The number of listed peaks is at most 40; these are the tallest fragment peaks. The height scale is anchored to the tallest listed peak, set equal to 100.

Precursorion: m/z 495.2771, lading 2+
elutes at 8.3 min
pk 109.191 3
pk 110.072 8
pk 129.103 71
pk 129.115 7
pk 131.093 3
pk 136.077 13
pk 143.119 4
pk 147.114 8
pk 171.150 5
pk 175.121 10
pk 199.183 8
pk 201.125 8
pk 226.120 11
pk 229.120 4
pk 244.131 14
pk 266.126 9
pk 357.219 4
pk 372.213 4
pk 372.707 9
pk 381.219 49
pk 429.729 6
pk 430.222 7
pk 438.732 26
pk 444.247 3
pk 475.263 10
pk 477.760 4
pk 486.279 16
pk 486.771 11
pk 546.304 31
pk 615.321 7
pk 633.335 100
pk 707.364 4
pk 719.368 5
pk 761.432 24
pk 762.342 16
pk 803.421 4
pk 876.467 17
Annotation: 129.115 R immonium; 175.121 y1; 201.125 a2; 229.120 b2; 244.131 DK internal; 357.219 b3; 372.213 y7-H2O++; 372.707 y7-NH3++; 381.219 y7++; 429.729 y8-H2O++; 430.222 y8-NH3++; 438.732 y8++; 444.247 b4; 475.263 y4; 546.304 y5; 615.321 y6-H2O; 633.335 y6; 761.432 y7; 876.467 y8
Proposed peptides:
* LDKSANSVR [99%]
Calculated monoisotopic mass: 988.5302 Da
Order not shown by the fragments: N6-V8

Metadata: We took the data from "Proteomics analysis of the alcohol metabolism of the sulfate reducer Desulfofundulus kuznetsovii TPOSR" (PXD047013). Organism of origin: Desulfofundulus sp. TPOSR. Sample conditions: strain: TPOSR (DSM 110707); genome: GCF_011393055.1; material: cells; treatment: methanol (20 mM) as electron donor; time: mid-exponential phase. Protease used: trypsin. Measured on Orbitrap Exploris 480 (HCD).